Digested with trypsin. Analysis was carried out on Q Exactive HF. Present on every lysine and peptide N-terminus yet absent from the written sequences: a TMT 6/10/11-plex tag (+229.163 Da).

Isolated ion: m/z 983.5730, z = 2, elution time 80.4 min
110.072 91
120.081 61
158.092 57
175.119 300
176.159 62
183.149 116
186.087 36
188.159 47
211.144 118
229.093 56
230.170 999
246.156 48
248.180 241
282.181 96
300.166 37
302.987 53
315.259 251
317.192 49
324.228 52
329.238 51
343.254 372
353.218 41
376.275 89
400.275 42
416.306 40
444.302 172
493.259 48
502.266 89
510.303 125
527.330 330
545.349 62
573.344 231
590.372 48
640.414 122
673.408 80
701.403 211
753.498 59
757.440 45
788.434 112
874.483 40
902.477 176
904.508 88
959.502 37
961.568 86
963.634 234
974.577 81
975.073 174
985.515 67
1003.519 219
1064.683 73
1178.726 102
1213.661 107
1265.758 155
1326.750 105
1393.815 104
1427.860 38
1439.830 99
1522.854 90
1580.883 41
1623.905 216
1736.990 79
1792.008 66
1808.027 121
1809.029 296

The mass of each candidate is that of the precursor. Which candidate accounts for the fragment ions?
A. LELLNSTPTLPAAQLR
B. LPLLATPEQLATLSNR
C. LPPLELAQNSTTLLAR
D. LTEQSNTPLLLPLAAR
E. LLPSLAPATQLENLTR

The answer is D.

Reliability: 0.99
Fragment ions: y1-17 158.092, y1 175.119, int. PL-28 183.149, int. PL 211.144, tag ion 230.170, y2 246.156, int. PLA 282.181, y3-17 300.166, a1 315.259, y3 317.192, int. PLL 324.228, b1 343.254, int. PLAA 353.218, a2 416.306, b2 444.302, y5-17 510.303, y5 527.330, a3 545.349, b3 573.344, y6 640.414, a4 673.408, b4 701.403, y7 753.498, b5 788.434, a6 874.483, b6 902.477, y9 963.634, parent-18^2 974.577, parent-17^2 975.073, b7-18 985.515, b7 1003.519, y10 1064.683, y11 1178.726, b9 1213.661, y12 1265.758, b10 1326.750, y13 1393.815, b11 1439.830, y14 1522.854, y15 1623.905